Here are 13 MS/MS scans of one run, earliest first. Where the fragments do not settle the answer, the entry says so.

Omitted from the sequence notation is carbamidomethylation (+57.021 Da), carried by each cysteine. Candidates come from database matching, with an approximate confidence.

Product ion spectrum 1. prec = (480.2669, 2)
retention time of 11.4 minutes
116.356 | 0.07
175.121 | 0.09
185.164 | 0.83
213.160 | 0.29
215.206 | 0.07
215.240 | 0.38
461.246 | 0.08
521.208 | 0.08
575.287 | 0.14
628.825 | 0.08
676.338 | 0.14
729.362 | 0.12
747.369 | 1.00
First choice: VIATNNTAR
P(correct): 99%
Matched peaks:
116.356 | 0.07 ?
175.121 | 0.09 y1
185.164 | 0.83 a2
213.160 | 0.29 b2
215.206 | 0.07 ?
215.240 | 0.38 ?
461.246 | 0.08 y4
521.208 | 0.08 ?
575.287 | 0.14 y5
628.825 | 0.08 ?
676.338 | 0.14 y6
729.362 | 0.12 y7-H2O
747.369 | 1.00 y7

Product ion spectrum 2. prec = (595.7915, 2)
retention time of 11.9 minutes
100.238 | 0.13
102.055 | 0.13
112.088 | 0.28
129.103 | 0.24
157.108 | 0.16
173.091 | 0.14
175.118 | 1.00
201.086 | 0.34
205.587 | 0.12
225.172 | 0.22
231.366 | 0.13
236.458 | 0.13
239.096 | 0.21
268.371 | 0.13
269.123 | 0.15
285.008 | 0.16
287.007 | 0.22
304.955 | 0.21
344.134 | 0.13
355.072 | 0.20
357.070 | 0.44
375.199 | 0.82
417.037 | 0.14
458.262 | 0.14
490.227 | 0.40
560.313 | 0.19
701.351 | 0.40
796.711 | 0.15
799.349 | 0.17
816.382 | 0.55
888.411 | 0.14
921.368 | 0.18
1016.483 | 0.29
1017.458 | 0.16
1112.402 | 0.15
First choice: RLTSAGDDAER
P(correct): 90%
Matched peaks:
100.238 | 0.13 ?
102.055 | 0.13 immonium E
112.088 | 0.28 immonium R-NH3
129.103 | 0.24 ?
157.108 | 0.16 y1-H2O
173.091 | 0.14 int. AE-CO
175.118 | 1.00 y1
201.086 | 0.34 int. AE
205.587 | 0.12 ?
225.172 | 0.22 ?
231.366 | 0.13 ?
236.458 | 0.13 ?
239.096 | 0.21 ?
268.371 | 0.13 ?
269.123 | 0.15 ?
285.008 | 0.16 ?
287.007 | 0.22 ?
304.955 | 0.21 ?
344.134 | 0.13 ?
355.072 | 0.20 ?
357.070 | 0.44 ?
375.199 | 0.82 y3
417.037 | 0.14 ?
458.262 | 0.14 ?
490.227 | 0.40 y4
560.313 | 0.19 ?
701.351 | 0.40 b7
796.711 | 0.15 ?
799.349 | 0.17 b8-NH3
816.382 | 0.55 b8
888.411 | 0.14 ?
921.368 | 0.18 ?
1016.483 | 0.29 ?
1017.458 | 0.16 y10-NH3
1112.402 | 0.15 ?

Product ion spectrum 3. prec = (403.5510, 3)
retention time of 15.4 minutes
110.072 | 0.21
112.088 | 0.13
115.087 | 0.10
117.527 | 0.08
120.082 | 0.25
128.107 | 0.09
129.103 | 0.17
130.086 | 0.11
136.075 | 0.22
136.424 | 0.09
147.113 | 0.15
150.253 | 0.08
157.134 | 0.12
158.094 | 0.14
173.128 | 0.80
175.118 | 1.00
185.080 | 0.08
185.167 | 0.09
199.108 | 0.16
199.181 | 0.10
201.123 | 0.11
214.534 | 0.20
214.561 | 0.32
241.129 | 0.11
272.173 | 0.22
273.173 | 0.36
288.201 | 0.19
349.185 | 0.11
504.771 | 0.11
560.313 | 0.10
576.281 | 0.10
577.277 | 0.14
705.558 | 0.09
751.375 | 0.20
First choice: SITRPTGSYAR
P(correct): 90%
Matched peaks:
110.072 | 0.21 ?
112.088 | 0.13 immonium R-NH3
115.087 | 0.10 ?
117.527 | 0.08 ?
120.082 | 0.25 ?
128.107 | 0.09 ?
129.103 | 0.17 ?
130.086 | 0.11 ?
136.075 | 0.22 immonium Y
136.424 | 0.09 ?
147.113 | 0.15 ?
150.253 | 0.08 ?
157.134 | 0.12 ?
158.094 | 0.14 y1-NH3
173.128 | 0.80 a2
175.118 | 1.00 y1
185.080 | 0.08 ?
185.167 | 0.09 ?
199.108 | 0.16 ?
199.181 | 0.10 ?
201.123 | 0.11 b2
214.534 | 0.20 ?
214.561 | 0.32 ?
241.129 | 0.11 ?
272.173 | 0.22 ?
273.173 | 0.36 ?
288.201 | 0.19 ?
349.185 | 0.11 ?
504.771 | 0.11 y9++
560.313 | 0.10 ?
576.281 | 0.10 ?
577.277 | 0.14 ?
705.558 | 0.09 ?
751.375 | 0.20 y7

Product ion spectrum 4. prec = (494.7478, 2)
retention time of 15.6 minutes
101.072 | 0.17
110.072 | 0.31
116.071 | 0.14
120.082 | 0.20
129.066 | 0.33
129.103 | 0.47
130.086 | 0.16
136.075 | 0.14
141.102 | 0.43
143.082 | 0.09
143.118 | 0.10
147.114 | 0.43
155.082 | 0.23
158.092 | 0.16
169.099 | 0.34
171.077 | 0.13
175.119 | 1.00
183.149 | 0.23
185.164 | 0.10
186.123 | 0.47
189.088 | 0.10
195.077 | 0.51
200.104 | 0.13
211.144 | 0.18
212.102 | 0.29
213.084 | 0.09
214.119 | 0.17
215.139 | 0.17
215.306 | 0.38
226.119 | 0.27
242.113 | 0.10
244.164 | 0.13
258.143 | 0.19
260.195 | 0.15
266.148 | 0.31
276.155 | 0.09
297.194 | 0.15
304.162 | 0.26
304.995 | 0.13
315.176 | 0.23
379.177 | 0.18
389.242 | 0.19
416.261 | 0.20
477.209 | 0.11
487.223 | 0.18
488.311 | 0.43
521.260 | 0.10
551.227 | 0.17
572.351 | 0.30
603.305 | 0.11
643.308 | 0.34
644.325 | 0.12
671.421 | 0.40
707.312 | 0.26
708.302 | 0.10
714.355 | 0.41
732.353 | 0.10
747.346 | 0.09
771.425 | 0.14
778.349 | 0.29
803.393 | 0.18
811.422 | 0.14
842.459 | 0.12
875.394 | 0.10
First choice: IPAGVGDGM[Oxidation]R
P(correct): 99%
Matched peaks:
101.072 | 0.17 ?
110.072 | 0.31 ?
116.071 | 0.14 ?
120.082 | 0.20 ?
129.066 | 0.33 ?
129.103 | 0.47 ?
130.086 | 0.16 ?
136.075 | 0.14 ?
141.102 | 0.43 ?
143.082 | 0.09 ?
143.118 | 0.10 ?
147.114 | 0.43 ?
155.082 | 0.23 ?
158.092 | 0.16 y1-NH3
169.099 | 0.34 ?
171.077 | 0.13 ?
175.119 | 1.00 y1
183.149 | 0.23 a2
185.164 | 0.10 ?
186.123 | 0.47 ?
189.088 | 0.10 ?
195.077 | 0.51 ?
200.104 | 0.13 ?
211.144 | 0.18 b2
212.102 | 0.29 ?
213.084 | 0.09 ?
214.119 | 0.17 ?
215.139 | 0.17 ?
215.306 | 0.38 ?
226.119 | 0.27 ?
242.113 | 0.10 ?
244.164 | 0.13 ?
258.143 | 0.19 ?
260.195 | 0.15 ?
266.148 | 0.31 ?
276.155 | 0.09 ?
297.194 | 0.15 ?
304.162 | 0.26 ?
304.995 | 0.13 ?
315.176 | 0.23 y3-CH4SO
379.177 | 0.18 y3
389.242 | 0.19 ?
416.261 | 0.20 ?
477.209 | 0.11 ?
487.223 | 0.18 y5-CH4SO
488.311 | 0.43 ?
521.260 | 0.10 ?
551.227 | 0.17 y5
572.351 | 0.30 ?
603.305 | 0.11 ?
643.308 | 0.34 ?
644.325 | 0.12 ?
671.421 | 0.40 ?
707.312 | 0.26 y7
708.302 | 0.10 ?
714.355 | 0.41 y8-CH4SO
732.353 | 0.10 ?
747.346 | 0.09 ?
771.425 | 0.14 ?
778.349 | 0.29 y8
803.393 | 0.18 ?
811.422 | 0.14 ?
842.459 | 0.12 ?
875.394 | 0.10 y9

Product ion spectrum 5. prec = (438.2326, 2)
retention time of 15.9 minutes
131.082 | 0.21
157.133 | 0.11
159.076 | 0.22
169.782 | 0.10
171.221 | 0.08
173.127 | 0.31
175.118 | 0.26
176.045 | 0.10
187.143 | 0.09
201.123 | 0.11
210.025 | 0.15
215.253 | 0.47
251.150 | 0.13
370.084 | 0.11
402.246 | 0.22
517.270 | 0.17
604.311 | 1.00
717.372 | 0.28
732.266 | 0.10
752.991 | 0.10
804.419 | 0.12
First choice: ASLSDQVR
P(correct): 99%
Matched peaks:
131.082 | 0.21 a2
157.133 | 0.11 ?
159.076 | 0.22 b2
169.782 | 0.10 ?
171.221 | 0.08 ?
173.127 | 0.31 int. SL-CO
175.118 | 0.26 y1
176.045 | 0.10 ?
187.143 | 0.09 ?
201.123 | 0.11 int. SL
210.025 | 0.15 ?
215.253 | 0.47 ?
251.150 | 0.13 ?
370.084 | 0.11 ?
402.246 | 0.22 y3
517.270 | 0.17 y4
604.311 | 1.00 ?
717.372 | 0.28 ?
732.266 | 0.10 ?
752.991 | 0.10 ?
804.419 | 0.12 y7

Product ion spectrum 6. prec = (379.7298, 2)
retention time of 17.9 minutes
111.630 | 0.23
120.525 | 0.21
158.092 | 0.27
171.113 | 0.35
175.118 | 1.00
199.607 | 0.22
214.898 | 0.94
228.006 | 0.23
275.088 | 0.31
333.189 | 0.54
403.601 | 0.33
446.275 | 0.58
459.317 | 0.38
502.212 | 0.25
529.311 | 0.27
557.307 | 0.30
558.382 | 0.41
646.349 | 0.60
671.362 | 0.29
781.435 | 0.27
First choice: VAAALASR
P(correct): 95%
Matched peaks:
111.630 | 0.23 ?
120.525 | 0.21 ?
158.092 | 0.27 y1-NH3
171.113 | 0.35 b2
175.118 | 1.00 y1
199.607 | 0.22 ?
214.898 | 0.94 ?
228.006 | 0.23 ?
275.088 | 0.31 ?
333.189 | 0.54 y3
403.601 | 0.33 ?
446.275 | 0.58 y4
459.317 | 0.38 ?
502.212 | 0.25 ?
529.311 | 0.27 ?
557.307 | 0.30 ?
558.382 | 0.41 ?
646.349 | 0.60 ?
671.362 | 0.29 ?
781.435 | 0.27 ?

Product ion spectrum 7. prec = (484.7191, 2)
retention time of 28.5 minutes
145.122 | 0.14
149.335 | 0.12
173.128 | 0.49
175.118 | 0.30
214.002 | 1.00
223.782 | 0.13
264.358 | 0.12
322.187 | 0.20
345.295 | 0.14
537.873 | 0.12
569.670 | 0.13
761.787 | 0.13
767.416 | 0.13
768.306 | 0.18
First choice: SLSEDDFR
P(correct): 90%
Matched peaks:
145.122 | 0.14 ?
149.335 | 0.12 ?
173.128 | 0.49 a2
175.118 | 0.30 y1
214.002 | 1.00 ?
223.782 | 0.13 ?
264.358 | 0.12 ?
322.187 | 0.20 y2
345.295 | 0.14 ?
537.873 | 0.12 ?
569.670 | 0.13 ?
761.787 | 0.13 ?
767.416 | 0.13 ?
768.306 | 0.18 y6

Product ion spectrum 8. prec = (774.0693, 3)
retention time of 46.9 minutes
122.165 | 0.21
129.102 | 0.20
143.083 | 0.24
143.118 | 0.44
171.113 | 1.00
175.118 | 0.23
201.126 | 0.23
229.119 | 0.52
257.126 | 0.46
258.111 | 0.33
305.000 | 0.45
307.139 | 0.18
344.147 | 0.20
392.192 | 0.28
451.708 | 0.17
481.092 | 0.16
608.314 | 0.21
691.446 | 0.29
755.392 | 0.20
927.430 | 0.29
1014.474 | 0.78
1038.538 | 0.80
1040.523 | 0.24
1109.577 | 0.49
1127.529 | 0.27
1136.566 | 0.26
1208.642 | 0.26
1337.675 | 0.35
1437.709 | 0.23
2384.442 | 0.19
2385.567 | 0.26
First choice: VAADADLDLVEVAPNARPPVCK
P(correct): 90%
Matched peaks:
122.165 | 0.21 ?
129.102 | 0.20 y1-H2O
143.083 | 0.24 ?
143.118 | 0.44 a2
171.113 | 1.00 b2
175.118 | 0.23 ?
201.126 | 0.23 ?
229.119 | 0.52 ?
257.126 | 0.46 ?
258.111 | 0.33 ?
305.000 | 0.45 ?
307.139 | 0.18 y2
344.147 | 0.20 ?
392.192 | 0.28 ?
451.708 | 0.17 ?
481.092 | 0.16 ?
608.314 | 0.21 ?
691.446 | 0.29 ?
755.392 | 0.20 ?
927.430 | 0.29 ?
1014.474 | 0.78 ?
1038.538 | 0.80 y9
1040.523 | 0.24 ?
1109.577 | 0.49 y10
1127.529 | 0.27 ?
1136.566 | 0.26 ?
1208.642 | 0.26 y11
1337.675 | 0.35 y12
1437.709 | 0.23 ?
2384.442 | 0.19 ?
2385.567 | 0.26 ?

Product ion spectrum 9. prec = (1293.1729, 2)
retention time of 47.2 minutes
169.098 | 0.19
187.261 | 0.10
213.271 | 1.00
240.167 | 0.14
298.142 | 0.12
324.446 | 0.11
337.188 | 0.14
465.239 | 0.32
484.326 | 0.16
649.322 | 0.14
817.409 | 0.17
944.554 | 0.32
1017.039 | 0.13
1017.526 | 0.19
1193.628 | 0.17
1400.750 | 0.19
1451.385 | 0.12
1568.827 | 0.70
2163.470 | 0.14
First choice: AEPAPSPPAAQPAGAAEGAPYVTPLVR
P(correct): 60%
Matched peaks:
169.098 | 0.19 ?
187.261 | 0.10 ?
213.271 | 1.00 ?
240.167 | 0.14 ?
298.142 | 0.12 b3
324.446 | 0.11 ?
337.188 | 0.14 int. PPAA
465.239 | 0.32 ?
484.326 | 0.16 y4
649.322 | 0.14 ?
817.409 | 0.17 ?
944.554 | 0.32 y8
1017.039 | 0.13 y21++
1017.526 | 0.19 ?
1193.628 | 0.17 ?
1400.750 | 0.19 y14
1451.385 | 0.12 ?
1568.827 | 0.70 y16
2163.470 | 0.14 ?

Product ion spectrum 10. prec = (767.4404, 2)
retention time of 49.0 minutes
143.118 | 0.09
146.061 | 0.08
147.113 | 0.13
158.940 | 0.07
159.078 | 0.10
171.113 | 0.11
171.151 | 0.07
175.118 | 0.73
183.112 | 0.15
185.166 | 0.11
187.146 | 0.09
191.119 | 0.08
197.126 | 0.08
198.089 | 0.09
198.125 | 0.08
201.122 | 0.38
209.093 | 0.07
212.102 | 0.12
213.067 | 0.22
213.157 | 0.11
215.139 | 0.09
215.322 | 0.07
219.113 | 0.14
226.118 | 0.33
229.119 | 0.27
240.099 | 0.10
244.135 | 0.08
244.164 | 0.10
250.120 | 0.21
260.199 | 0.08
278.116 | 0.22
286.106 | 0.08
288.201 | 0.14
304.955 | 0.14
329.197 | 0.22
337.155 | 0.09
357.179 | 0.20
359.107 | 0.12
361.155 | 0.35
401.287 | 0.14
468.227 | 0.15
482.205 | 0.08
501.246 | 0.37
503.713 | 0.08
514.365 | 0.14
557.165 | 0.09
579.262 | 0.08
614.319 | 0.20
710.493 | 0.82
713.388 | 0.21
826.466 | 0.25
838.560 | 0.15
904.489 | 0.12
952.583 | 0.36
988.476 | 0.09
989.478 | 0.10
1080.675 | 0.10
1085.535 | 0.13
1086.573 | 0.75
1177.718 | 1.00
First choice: VEQPQNQPVLLLR
P(correct): 99%
Matched peaks:
143.118 | 0.09 ?
146.061 | 0.08 ?
147.113 | 0.13 ?
158.940 | 0.07 ?
159.078 | 0.10 ?
171.113 | 0.11 ?
171.151 | 0.07 ?
175.118 | 0.73 y1
183.112 | 0.15 ?
185.166 | 0.11 ?
187.146 | 0.09 ?
191.119 | 0.08 ?
197.126 | 0.08 ?
198.089 | 0.09 ?
198.125 | 0.08 ?
201.122 | 0.38 a2
209.093 | 0.07 ?
212.102 | 0.12 ?
213.067 | 0.22 ?
213.157 | 0.11 ?
215.139 | 0.09 ?
215.322 | 0.07 ?
219.113 | 0.14 ?
226.118 | 0.33 ?
229.119 | 0.27 b2
240.099 | 0.10 ?
244.135 | 0.08 ?
244.164 | 0.10 ?
250.120 | 0.21 ?
260.199 | 0.08 ?
278.116 | 0.22 ?
286.106 | 0.08 ?
288.201 | 0.14 y2
304.955 | 0.14 ?
329.197 | 0.22 ?
337.155 | 0.09 ?
357.179 | 0.20 b3
359.107 | 0.12 ?
361.155 | 0.35 ?
401.287 | 0.14 y3
468.227 | 0.15 ?
482.205 | 0.08 ?
501.246 | 0.37 ?
503.713 | 0.08 ?
514.365 | 0.14 y4
557.165 | 0.09 ?
579.262 | 0.08 ?
614.319 | 0.20 ?
710.493 | 0.82 y6
713.388 | 0.21 ?
826.466 | 0.25 ?
838.560 | 0.15 y7
904.489 | 0.12 ?
952.583 | 0.36 y8
988.476 | 0.09 ?
989.478 | 0.10 ?
1080.675 | 0.10 ?
1085.535 | 0.13 ?
1086.573 | 0.75 ?
1177.718 | 1.00 y10

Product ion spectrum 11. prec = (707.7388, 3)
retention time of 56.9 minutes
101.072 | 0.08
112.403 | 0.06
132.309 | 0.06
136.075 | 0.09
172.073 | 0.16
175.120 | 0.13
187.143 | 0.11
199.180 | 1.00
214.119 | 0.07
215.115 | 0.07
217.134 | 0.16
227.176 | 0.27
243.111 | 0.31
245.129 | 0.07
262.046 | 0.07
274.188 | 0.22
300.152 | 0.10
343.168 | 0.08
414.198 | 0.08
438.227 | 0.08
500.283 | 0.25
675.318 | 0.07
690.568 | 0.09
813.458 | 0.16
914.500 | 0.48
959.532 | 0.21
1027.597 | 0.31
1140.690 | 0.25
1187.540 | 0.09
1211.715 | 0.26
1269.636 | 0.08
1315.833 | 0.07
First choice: LINGAVNDLALITGQKPEVR
P(correct): 90%
Matched peaks:
101.072 | 0.08 immonium Q
112.403 | 0.06 ?
132.309 | 0.06 ?
136.075 | 0.09 ?
172.073 | 0.16 int. NG
175.120 | 0.13 y1
187.143 | 0.11 ?
199.180 | 1.00 a2
214.119 | 0.07 int. VN
215.115 | 0.07 ?
217.134 | 0.16 ?
227.176 | 0.27 b2
243.111 | 0.31 int. NGA
245.129 | 0.07 ?
262.046 | 0.07 ?
274.188 | 0.22 y2
300.152 | 0.10 ?
343.168 | 0.08 ?
414.198 | 0.08 int. NDLA
438.227 | 0.08 ?
500.283 | 0.25 y4
675.318 | 0.07 ?
690.568 | 0.09 ?
813.458 | 0.16 y7
914.500 | 0.48 y8
959.532 | 0.21 ?
1027.597 | 0.31 y9
1140.690 | 0.25 y10
1187.540 | 0.09 ?
1211.715 | 0.26 y11
1269.636 | 0.08 ?
1315.833 | 0.07 ?

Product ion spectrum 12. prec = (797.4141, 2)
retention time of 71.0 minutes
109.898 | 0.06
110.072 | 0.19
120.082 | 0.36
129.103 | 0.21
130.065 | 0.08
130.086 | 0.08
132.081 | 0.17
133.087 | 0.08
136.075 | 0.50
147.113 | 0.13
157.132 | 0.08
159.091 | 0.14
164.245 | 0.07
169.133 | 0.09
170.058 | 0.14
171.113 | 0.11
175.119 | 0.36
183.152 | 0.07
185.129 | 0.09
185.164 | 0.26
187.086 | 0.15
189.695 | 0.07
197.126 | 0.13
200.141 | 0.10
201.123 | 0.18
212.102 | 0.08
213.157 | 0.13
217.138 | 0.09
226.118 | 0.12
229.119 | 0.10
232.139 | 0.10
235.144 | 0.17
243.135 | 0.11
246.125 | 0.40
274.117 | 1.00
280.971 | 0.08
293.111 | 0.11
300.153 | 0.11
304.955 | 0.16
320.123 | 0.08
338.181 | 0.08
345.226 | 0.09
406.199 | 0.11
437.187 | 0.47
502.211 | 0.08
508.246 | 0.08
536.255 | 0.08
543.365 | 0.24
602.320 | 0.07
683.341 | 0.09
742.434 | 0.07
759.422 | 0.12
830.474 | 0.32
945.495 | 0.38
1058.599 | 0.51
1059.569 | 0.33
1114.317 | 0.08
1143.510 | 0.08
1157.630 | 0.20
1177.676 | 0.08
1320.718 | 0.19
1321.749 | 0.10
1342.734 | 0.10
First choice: SWYVIDATDVVLGR
P(correct): 99%
Matched peaks:
109.898 | 0.06 ?
110.072 | 0.19 ?
120.082 | 0.36 ?
129.103 | 0.21 ?
130.065 | 0.08 ?
130.086 | 0.08 ?
132.081 | 0.17 ?
133.087 | 0.08 ?
136.075 | 0.50 immonium Y
147.113 | 0.13 ?
157.132 | 0.08 ?
159.091 | 0.14 immonium W
164.245 | 0.07 ?
169.133 | 0.09 ?
170.058 | 0.14 ?
171.113 | 0.11 int. LG
175.119 | 0.36 y1
183.152 | 0.07 ?
185.129 | 0.09 ?
185.164 | 0.26 ?
187.086 | 0.15 ?
189.695 | 0.07 ?
197.126 | 0.13 ?
200.141 | 0.10 ?
201.123 | 0.18 int. ID-CO
212.102 | 0.08 ?
213.157 | 0.13 ?
217.138 | 0.09 ?
226.118 | 0.12 ?
229.119 | 0.10 int. ID
232.139 | 0.10 y2
235.144 | 0.17 ?
243.135 | 0.11 ?
246.125 | 0.40 a2
274.117 | 1.00 b2
280.971 | 0.08 ?
293.111 | 0.11 ?
300.153 | 0.11 ?
304.955 | 0.16 ?
320.123 | 0.08 ?
338.181 | 0.08 ?
345.226 | 0.09 y3
406.199 | 0.11 ?
437.187 | 0.47 b3
502.211 | 0.08 ?
508.246 | 0.08 ?
536.255 | 0.08 b4
543.365 | 0.24 y5
602.320 | 0.07 ?
683.341 | 0.09 ?
742.434 | 0.07 ?
759.422 | 0.12 y7
830.474 | 0.32 y8
945.495 | 0.38 y9
1058.599 | 0.51 y10
1059.569 | 0.33 ?
1114.317 | 0.08 ?
1143.510 | 0.08 ?
1157.630 | 0.20 y11
1177.676 | 0.08 ?
1320.718 | 0.19 y12
1321.749 | 0.10 ?
1342.734 | 0.10 ?

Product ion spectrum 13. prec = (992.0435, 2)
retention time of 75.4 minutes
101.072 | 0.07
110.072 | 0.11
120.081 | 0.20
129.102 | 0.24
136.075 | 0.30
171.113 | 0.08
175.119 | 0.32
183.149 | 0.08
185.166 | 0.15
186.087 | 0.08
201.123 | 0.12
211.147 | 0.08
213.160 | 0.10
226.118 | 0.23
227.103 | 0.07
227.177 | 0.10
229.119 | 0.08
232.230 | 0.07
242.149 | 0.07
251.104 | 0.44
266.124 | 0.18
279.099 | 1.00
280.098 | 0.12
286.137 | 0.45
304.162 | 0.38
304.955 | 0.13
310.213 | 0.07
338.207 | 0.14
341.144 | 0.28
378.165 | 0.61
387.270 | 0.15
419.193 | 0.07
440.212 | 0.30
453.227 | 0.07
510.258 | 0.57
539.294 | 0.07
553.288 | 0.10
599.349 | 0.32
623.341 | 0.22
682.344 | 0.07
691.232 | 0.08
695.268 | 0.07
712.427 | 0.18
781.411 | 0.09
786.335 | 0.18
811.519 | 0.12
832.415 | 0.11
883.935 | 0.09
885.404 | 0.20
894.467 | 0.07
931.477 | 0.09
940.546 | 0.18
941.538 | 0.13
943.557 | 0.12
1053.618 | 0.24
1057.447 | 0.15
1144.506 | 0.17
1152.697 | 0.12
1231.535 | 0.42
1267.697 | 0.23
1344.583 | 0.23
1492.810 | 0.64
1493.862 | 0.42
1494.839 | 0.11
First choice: DYVIPQDVIEVIPDVLR
P(correct): 99%
Matched peaks:
101.072 | 0.07 immonium Q
110.072 | 0.11 ?
120.081 | 0.20 ?
129.102 | 0.24 ?
136.075 | 0.30 immonium Y
171.113 | 0.08 ?
175.119 | 0.32 y1
183.149 | 0.08 ?
185.166 | 0.15 ?
186.087 | 0.08 ?
201.123 | 0.12 ?
211.147 | 0.08 ?
213.160 | 0.10 ?
226.118 | 0.23 ?
227.103 | 0.07 ?
227.177 | 0.10 ?
229.119 | 0.08 ?
232.230 | 0.07 ?
242.149 | 0.07 ?
251.104 | 0.44 a2
266.124 | 0.18 ?
279.099 | 1.00 b2
280.098 | 0.12 ?
286.137 | 0.45 ?
304.162 | 0.38 ?
304.955 | 0.13 ?
310.213 | 0.07 int. VIP
338.207 | 0.14 ?
341.144 | 0.28 int. PQD
378.165 | 0.61 b3
387.270 | 0.15 y3
419.193 | 0.07 ?
440.212 | 0.30 int. PQDV
453.227 | 0.07 ?
510.258 | 0.57 ?
539.294 | 0.07 ?
553.288 | 0.10 ?
599.349 | 0.32 y5
623.341 | 0.22 ?
682.344 | 0.07 int. PQDVIE
691.232 | 0.08 ?
695.268 | 0.07 ?
712.427 | 0.18 y6
781.411 | 0.09 ?
786.335 | 0.18 ?
811.519 | 0.12 ?
832.415 | 0.11 ?
883.935 | 0.09 ?
885.404 | 0.20 ?
894.467 | 0.07 ?
931.477 | 0.09 ?
940.546 | 0.18 y8
941.538 | 0.13 ?
943.557 | 0.12 ?
1053.618 | 0.24 y9
1057.447 | 0.15 ?
1144.506 | 0.17 ?
1152.697 | 0.12 y10
1231.535 | 0.42 ?
1267.697 | 0.23 ?
1344.583 | 0.23 ?
1492.810 | 0.64 y13
1493.862 | 0.42 ?
1494.839 | 0.11 ?

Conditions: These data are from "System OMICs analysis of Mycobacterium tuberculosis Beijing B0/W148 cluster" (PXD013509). Biological source: Mycobacterium tuberculosis. Sample details: material: cells; medium: Middlebrook 7H9 with OADC; extract: whole-cell lysate, in-gel trypsin digest. Digestion was done with trypsin. Spectrometer: Q Exactive.